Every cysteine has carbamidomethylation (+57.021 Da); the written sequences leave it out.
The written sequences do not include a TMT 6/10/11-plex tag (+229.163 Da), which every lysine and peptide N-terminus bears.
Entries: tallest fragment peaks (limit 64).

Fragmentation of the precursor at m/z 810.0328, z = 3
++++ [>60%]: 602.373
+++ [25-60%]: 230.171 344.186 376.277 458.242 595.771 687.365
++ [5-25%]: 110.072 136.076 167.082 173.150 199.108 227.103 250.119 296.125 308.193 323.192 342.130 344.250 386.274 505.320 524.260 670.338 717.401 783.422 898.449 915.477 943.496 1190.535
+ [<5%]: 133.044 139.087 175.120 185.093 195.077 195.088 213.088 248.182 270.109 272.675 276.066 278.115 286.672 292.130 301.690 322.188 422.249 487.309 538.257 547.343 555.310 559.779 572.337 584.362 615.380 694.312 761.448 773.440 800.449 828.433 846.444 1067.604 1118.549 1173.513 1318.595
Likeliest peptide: RGEDIDCDQS[Phospho]PEDPEK (99%)
PTMs: phosphorylation on S10 | Molecular formula: C90[13C]8H157N24[15N]2O41PS | Monoisotopic mass: 2427.0667 Da | Precursor error: +4.1 ppm | Intensity explained: 79% | Neutral mass: 2427.077 Da | Order taken from the database: G2-E3
Fragment assignments:
133.044: C(cam) immonium
185.093: internal DP-CO
199.108: internal PE-CO
213.088: internal DP
227.103: internal PE
230.171: cleaved tag
276.066: internal DC
286.672: b3(2+)
301.690: y3(2+)
342.130: internal PED
344.186: b4(2+)
376.277: y1
386.274: b1
458.242: b6(2+)
487.309: y2-H2O
505.320: y2
538.257: b7(2+)
555.310: b3-NH3
572.337: b3
584.362: y3-H2O
595.771: b8(2+)
602.373: y3
670.338: b4-NH3
687.365: b4
694.312: b10-H3PO4(2+)
717.401: y4
783.422: b5-NH3
800.449: b5
828.433: y5-H2O
846.444: y5
898.449: b6-NH3
915.477: b6
943.496: y6
1173.513: b8-NH3
1190.535: b8
1318.595: b9

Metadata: The sample originates from Mus musculus. Sample details: strain: C57BL/6J; material: pancreatic islets.